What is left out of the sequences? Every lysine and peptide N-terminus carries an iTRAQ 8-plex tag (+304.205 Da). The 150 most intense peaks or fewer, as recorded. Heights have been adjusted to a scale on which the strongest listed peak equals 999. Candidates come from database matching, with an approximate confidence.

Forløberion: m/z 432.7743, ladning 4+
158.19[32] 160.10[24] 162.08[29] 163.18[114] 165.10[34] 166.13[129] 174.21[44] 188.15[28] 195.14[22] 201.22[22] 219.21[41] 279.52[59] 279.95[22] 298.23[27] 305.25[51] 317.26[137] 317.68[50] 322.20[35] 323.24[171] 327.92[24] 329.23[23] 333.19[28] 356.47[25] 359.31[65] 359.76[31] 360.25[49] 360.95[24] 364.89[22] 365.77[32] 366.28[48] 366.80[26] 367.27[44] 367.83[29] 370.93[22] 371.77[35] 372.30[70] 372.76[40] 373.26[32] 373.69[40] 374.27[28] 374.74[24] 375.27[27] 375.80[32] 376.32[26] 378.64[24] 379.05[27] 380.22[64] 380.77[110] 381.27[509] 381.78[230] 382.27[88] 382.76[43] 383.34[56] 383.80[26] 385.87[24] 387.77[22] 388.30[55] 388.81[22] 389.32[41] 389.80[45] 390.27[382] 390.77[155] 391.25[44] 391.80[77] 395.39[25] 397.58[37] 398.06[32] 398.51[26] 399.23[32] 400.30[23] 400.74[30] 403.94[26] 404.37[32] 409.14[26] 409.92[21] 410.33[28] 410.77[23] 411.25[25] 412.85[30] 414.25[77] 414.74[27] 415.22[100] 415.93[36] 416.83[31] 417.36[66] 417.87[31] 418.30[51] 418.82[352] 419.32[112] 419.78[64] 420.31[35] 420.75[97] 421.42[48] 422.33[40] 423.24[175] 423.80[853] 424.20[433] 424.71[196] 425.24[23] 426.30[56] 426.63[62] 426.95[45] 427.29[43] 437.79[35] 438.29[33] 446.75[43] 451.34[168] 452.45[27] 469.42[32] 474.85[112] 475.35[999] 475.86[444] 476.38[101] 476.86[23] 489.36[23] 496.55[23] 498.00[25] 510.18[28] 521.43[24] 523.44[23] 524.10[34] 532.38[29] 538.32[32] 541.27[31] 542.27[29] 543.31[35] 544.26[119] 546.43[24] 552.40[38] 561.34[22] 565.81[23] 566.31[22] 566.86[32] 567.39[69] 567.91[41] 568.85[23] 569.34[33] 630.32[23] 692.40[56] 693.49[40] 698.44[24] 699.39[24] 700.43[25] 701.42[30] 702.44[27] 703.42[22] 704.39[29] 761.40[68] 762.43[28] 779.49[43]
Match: VKLPSGSK, near certain, 98%
Chemical formula: C57[13C]21H138N19[15N]3O20
Precursor mass error: -22.7 ppm
Explained intensity: 23%
Bond coverage: 3 of 7
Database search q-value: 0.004
Measured neutral mass: 1727.068 Da
Ion assignments: {"381.27": "y5-H2O++", "390.27": "y5++", "418.82": "b2++", "451.34": "y1", "452.45": "y1 M+1", "475.35": "b3++", "779.49": "y5"}

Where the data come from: The biological source of the sample is Rattus norvegicus. Sample details: strain: Sprague Dawley; material: primary neonatal cardiomyocytes; treatment: anti-Flag immunoprecipitation; medium: DMEM/F12 with 10% fetal bovine serum; mixed conditions: 3 Flag-MEF2A transfected and 3 non-transfected control IPs. enzyme=trypsin. The peptide ions were fragmented by CID; the mass spectrometer was Orbitrap Fusion. Fragment masses are of low resolution, good to about 0.5 m/z.